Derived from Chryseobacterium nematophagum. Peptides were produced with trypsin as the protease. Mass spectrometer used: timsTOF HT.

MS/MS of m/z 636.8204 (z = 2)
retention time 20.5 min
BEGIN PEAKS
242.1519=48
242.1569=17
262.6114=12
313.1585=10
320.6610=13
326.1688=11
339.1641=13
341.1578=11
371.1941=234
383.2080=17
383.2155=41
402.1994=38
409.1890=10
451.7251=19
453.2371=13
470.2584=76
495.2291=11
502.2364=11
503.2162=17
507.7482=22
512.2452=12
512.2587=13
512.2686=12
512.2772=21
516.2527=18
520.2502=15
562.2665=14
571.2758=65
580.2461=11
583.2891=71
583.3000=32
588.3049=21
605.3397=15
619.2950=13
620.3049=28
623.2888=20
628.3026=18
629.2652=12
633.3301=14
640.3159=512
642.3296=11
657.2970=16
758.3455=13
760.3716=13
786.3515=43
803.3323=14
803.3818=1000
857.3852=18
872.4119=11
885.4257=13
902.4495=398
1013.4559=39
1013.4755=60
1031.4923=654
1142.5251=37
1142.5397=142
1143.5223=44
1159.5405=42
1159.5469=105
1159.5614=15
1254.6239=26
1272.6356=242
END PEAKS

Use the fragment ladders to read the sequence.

Given a precursor m/z of 636.8204 and a charge of 2+, the neutral mass equals 1271.626 Da.

y ions, from the C-terminus, starting at water plus a proton (19.018):
y 383.2155: +364.1977 = an open gap
y 512.2587: +129.0432 = E
y 583.3000: +71.0413 = A
y 640.3159: +57.0159 = G
y 803.3818: +163.0659 = Y
y 902.4495: +99.0677 = V
y 1031.4923: +129.0428 = E
y 1159.5469: +128.0546 = Q
Last y ion to whole peptide (MH+): 113.09 = L/I

b series, N-terminal end first, starting from the mass of a proton (1.007):
b2 242.1519: +241.1446 = a gap (could be L/I + Q, in either order)
b3 371.1941: +129.0422 = E
b4 470.2584: +99.0643 = V
b5 633.3301: +163.0717 = Y

Partial sequence: LQEVYGAE(364.1977 Da). Leu and Ile weigh the same, so both are written L.

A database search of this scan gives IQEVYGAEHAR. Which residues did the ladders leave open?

The gap of 364.1977 is HAR, calculated 364.197.
The peptide's calculated mass is 1271.626 Da.

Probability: 0.99
Fragment matches: 242.15 is b2+, 320.66 is y6++, 371.19 is b3+, 383.22 is y3+, 402.20 is y7++, 451.73 is y8++, 453.24 is b4-NH3+, 470.26 is b4+, 495.23 is y4-NH3+, 512.26 is y4+, 516.25 is y9++, 571.28 is y10-H2O++, 583.30 is y5+, 623.29 is y6-NH3+, 628.30 is p-NH3++, 633.33 is b5+, 640.32 is y6+, 786.35 is y7-NH3+, 803.38 is y7+, 872.41 is b8-H2O+, 885.43 is y8-NH3+, 902.45 is y8+, 1013.48 is y9-H2O+, 1031.49 is y9+, 1142.53 is y10-NH3+, 1143.52 is y10-NH3+ M+1, 1159.55 is y10+, 1272.64 is p+